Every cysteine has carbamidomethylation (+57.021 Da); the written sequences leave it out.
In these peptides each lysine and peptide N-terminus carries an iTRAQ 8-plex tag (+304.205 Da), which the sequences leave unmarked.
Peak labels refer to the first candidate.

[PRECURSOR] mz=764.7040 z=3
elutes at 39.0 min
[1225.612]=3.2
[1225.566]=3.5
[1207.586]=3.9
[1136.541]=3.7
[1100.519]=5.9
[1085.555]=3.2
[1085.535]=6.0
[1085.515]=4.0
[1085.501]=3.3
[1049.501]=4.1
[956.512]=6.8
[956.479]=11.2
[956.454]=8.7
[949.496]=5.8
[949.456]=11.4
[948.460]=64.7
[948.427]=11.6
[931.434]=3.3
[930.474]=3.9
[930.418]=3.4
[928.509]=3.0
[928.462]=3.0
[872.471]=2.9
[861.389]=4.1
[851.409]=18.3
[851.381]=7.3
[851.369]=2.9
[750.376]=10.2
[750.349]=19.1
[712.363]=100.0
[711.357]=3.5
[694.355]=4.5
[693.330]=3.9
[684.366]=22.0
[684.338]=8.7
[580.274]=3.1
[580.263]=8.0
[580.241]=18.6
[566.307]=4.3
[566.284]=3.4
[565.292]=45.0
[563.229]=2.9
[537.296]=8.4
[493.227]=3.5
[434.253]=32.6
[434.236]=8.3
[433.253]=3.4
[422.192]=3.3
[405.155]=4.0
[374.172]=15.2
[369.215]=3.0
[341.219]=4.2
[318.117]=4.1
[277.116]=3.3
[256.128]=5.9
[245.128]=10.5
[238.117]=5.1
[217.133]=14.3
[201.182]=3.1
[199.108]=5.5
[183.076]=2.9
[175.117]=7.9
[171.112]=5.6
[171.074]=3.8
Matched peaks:
m/z 175.117: y1
m/z 493.227: y4
m/z 580.241: y5
m/z 693.330: y6
m/z 750.349: y7
m/z 851.409: y8
m/z 948.460: y9
m/z 1049.501: y10
m/z 1136.541: y11
m/z 1207.586: y12
m/z 434.253: b1
m/z 565.292: b2
m/z 712.363: b3
m/z 956.479: b5
m/z 1085.535: b6
m/z 318.117: y2-NH3
m/z 405.155: y3-NH3
m/z 563.229: y5-NH3
m/z 931.434: y9-NH3
m/z 694.355: b3-H2O
m/z 1225.566: b8-H2O
m/z 537.296: a2
m/z 684.366: a3
m/z 171.112: int(GI)
m/z 199.108: int(TP)
m/z 217.133: int(FP-CO)
m/z 238.117: int(PTG-H2O)
m/z 245.128: int(FP)
m/z 256.128: int(PTG)
m/z 277.116: int(FE)
m/z 369.215: int(PTGI)
m/z 374.172: int(PFE)
m/z 949.456: y9 isotope
Rank 1: EMFPFEASTPTGISASCR, probability 0.99
Modifications: only the fixed ones; Elemental formula: C92[13C]7H154N25[15N]O32S2; Calculated mass: 2291.0869 Da; Bonds covered: 14 of 17; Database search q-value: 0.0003; Protein: Thymopoietin (TMPO, A0ABI7Z763); Residues: 315-332

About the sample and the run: Origin (species): Felis catus. Sample details: time: 7 days post-infection. Protease for the digest: trypsin. Spectra from TripleTOF 5600.